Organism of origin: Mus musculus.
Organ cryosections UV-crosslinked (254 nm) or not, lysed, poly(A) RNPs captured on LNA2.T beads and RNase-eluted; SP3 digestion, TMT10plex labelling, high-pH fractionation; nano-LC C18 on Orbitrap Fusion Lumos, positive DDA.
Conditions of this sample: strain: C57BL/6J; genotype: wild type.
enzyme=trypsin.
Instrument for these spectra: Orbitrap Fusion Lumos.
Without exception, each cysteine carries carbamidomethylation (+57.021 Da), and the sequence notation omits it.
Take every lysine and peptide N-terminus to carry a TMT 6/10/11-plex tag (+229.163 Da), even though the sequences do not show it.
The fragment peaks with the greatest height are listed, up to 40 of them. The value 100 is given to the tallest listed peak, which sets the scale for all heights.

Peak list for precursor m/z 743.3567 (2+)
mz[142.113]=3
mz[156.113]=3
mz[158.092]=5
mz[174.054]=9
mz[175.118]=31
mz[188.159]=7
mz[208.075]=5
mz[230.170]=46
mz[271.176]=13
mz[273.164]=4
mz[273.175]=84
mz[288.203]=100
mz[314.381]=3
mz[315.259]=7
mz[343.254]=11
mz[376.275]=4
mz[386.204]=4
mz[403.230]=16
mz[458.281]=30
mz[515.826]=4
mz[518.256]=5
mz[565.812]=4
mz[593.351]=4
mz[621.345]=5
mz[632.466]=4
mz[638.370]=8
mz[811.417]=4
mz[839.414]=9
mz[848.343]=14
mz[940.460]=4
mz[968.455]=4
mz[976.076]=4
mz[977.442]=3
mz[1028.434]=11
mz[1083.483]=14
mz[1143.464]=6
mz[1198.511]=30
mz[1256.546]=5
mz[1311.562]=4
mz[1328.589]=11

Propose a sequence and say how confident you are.
LDYW(diox)EDDLR
Match confidence: highly likely, 90%

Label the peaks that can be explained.
288.203	y2+
230.170	whole tag
175.118	y1+
458.281	b2+
1198.511	b7+
403.230	y3+
848.343	y6-NH3+
1083.483	b6+
271.176	y2-NH3+
1028.434	y7+
343.254	b1+
839.414	b4+
315.259	a1+
1143.464	y8+
158.092	y1-NH3+
621.345	b3+
518.256	y4+
940.460	a5+
968.455	b5+
386.204	y3-NH3+
593.351	a3+
811.417	a4+

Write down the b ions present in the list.
b1, b2, b3, b4, b5, b6 and b7.